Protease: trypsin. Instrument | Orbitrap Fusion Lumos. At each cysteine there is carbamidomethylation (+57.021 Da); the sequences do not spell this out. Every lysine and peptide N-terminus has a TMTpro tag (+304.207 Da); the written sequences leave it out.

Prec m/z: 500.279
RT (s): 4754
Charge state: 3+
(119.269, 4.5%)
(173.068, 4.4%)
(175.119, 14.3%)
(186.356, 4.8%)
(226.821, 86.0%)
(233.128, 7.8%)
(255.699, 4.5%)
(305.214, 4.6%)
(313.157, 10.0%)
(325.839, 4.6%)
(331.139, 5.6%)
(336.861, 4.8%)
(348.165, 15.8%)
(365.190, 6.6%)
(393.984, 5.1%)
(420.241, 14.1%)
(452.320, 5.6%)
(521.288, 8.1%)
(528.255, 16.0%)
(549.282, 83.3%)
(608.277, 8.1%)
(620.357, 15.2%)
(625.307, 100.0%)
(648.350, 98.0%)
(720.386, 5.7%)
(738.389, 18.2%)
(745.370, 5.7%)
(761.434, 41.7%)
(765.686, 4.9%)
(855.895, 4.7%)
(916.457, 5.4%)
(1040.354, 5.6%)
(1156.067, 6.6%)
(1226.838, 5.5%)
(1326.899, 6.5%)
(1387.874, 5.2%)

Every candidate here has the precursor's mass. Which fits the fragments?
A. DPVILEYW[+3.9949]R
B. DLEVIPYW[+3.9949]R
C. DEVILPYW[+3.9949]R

(C)

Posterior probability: 90%
Annotated peaks:
* 175.119 = y1
* 365.190 = y2
* 528.255 = y3
* 625.307 = y4
* 313.157 = y4^2
* 738.389 = y5
* 420.241 = b1
* 549.282 = b2
* 648.350 = b3
* 761.434 = b4
* 348.165 = y2-17
* 608.277 = y4-17
* 521.288 = a2
* 620.357 = a3
* 305.214 = tag ion